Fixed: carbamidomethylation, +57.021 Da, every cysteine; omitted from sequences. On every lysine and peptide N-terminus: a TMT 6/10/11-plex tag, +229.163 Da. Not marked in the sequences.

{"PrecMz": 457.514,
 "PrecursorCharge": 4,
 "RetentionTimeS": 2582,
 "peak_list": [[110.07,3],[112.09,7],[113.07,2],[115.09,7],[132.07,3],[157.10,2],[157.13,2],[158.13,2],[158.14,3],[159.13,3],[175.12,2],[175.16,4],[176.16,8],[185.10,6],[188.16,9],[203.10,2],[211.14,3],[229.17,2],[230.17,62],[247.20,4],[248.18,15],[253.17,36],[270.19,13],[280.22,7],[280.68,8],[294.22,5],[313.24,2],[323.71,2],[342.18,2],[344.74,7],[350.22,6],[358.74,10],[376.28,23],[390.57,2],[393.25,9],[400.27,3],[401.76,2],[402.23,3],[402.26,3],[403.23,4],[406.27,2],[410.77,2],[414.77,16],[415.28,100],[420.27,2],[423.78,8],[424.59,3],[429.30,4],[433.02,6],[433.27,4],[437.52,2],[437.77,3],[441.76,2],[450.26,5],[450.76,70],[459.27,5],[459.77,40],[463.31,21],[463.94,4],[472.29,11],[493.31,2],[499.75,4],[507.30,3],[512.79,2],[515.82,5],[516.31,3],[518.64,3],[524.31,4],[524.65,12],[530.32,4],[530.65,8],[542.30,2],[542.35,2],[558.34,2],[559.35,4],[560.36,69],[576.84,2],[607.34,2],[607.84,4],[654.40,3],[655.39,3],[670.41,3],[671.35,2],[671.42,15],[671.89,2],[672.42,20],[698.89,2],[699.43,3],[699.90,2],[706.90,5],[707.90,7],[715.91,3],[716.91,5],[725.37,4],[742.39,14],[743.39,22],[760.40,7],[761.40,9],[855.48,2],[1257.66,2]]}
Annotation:
| m/z | ion |
|---|---|
| 415.28 | y5^2 |
| 450.76 | b4-H3PO4^2 |
| 560.36 | y3 |
| 230.17 | intact tag |
| 376.28 | y1 |
| 463.31 | y2 |
| 358.74 | b2^2 |
| 393.25 | b3-H3PO4^2 |
| 280.68 | y3^2 |
| 112.09 | immonium R-NH3 |
| 433.02 | precursor-H3PO4^4 |
| 294.22 | b1^2 |
| 433.27 | precursor-H3PO4^4+i |
| 499.75 | b4^2 |
| 507.30 | b5-H3PO4^2 |
| 542.35 | y3-H2O |
| 855.48 | a3 |
| 406.27 | y5-H2O^2 |
Rank 1: KES[Phospho]DIRPSK - confident, 99%
PTMs: phosphorylation on S3
Elemental formula: C68[13C]12H139N17[15N]3O25P
Monoisotopic mass: 1826.0271 Da
Cleavages seen: 6 of 8
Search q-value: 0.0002
Source protein: [F-actin]-monooxygenase MICAL2 (MICAL2, O94851)
Organism: Homo sapiens
Measured neutral mass: 1826.027 Da

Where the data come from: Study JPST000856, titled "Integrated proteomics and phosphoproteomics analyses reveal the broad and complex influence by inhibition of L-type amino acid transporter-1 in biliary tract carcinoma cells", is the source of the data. organism=Homo sapiens. Recorded for this sample: strain: KKU-213; material: biliary tract cancer cells; extract: IMAC phosphopeptide enrichment. Proteins were cut into peptides with trypsin. These spectra were measured on Q Exactive.